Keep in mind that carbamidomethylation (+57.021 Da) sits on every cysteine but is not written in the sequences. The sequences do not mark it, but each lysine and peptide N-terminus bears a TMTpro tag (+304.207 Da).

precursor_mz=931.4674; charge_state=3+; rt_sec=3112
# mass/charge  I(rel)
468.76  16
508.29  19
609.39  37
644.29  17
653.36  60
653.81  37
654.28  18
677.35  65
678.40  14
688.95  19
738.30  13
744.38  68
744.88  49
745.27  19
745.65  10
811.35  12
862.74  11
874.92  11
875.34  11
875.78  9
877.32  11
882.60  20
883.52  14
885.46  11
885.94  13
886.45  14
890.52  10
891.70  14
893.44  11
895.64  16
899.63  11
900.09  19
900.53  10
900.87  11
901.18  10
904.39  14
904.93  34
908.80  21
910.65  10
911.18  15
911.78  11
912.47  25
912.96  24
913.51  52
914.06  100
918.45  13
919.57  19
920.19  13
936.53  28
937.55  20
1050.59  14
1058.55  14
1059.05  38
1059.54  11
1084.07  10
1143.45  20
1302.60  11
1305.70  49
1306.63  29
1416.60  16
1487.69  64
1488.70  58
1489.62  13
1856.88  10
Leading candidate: DEGAPGNVEENAPTGNPTETGK (90%)
Intensity explained: 46%; Protein match: Serine/threonine protein phosphatase PstP (KY5_4101c, A0A291QBN8); Residues: 465-486
Matched peaks:
| m/z | ion |
|---|---|
| 744.38 | b12^2+ |
| 677.35 | b4 |
| 1487.69 | b12 |
| 653.36 | y10^2+ |
| 1488.70 | b12 iso1 |
| 1305.70 | y10 |
| 609.39 | y3 |
| 1306.63 | y10 iso1 |
| 936.53 | y6 |
| 1143.45 | b20^2+ |
| 937.55 | y6 iso1 |
| 508.29 | y2 |
| 688.95 | y11^2+ |
| 1416.60 | b11 |
| 468.76 | y6^2+ |
| 1058.55 | y18^2+ |
| 1050.59 | y7 |
| 678.40 | b4 iso1 |
| 918.45 | y6-H2O |
| 738.30 | y4 |
| 874.92 | y14^2+ |
| 1302.60 | b10 |
| 1856.88 | b16 |

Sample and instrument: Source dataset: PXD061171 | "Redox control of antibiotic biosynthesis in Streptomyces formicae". The sample analysed here came from Streptomyces formicae. Experimental condition: material: whole-cell biomass; medium: SFM agar; time: 5 days growth. Protein digestion was performed with trypsin. Precursors were fragmented using CID; instrument: Orbitrap Eclipse. Fragment masses are of low resolution, good to about 0.5 m/z.